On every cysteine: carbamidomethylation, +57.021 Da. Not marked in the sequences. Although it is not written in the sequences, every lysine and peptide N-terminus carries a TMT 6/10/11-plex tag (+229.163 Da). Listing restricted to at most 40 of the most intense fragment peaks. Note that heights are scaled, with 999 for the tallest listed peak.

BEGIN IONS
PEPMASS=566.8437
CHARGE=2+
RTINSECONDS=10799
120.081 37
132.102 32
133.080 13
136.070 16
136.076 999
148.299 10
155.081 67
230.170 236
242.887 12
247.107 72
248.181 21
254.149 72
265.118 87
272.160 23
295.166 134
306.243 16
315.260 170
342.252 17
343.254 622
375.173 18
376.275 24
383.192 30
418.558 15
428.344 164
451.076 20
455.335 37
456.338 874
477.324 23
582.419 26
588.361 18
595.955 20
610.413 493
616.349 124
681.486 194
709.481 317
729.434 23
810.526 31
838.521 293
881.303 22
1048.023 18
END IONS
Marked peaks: 132.10 y1 | 295.17 y2 | 343.25 b1 | 456.34 b2 | 610.41 b4 | 709.48 b5 | 838.52 b6 | 315.26 a1 | 428.34 a2 | 582.42 a4 | 681.49 a5 | 810.53 a6 | 155.08 PG internal | 254.15 PGV internal | 383.19 PGVE internal | 136.08 Y immonium | 230.17 tag ion
Best candidate: LIPGVEYL, 99%
Chemical formula: C52[13C]4H90N9[15N]O14; Mass error: -1.2 ppm; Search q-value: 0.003; Protein's organism: Homo sapiens; Termini: one end was not made by the enzyme; Order not shown by the fragments: P3-G4

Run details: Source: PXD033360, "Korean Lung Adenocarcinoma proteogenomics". organism=Homo sapiens. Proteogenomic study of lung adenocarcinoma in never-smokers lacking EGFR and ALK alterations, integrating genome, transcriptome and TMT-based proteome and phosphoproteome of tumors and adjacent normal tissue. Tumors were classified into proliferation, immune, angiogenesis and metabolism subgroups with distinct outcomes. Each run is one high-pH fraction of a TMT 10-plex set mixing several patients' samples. Sample conditions: material: lung tissue; clinical group: never-smoker lung adenocarcinoma without EGFR or ALK alteration; extract: tryptic peptides, high-pH reversed-phase fraction, global proteome; fraction: 9. Digestion was done with trypsin. Which instrument and fragmentation? Q Exactive and HCD.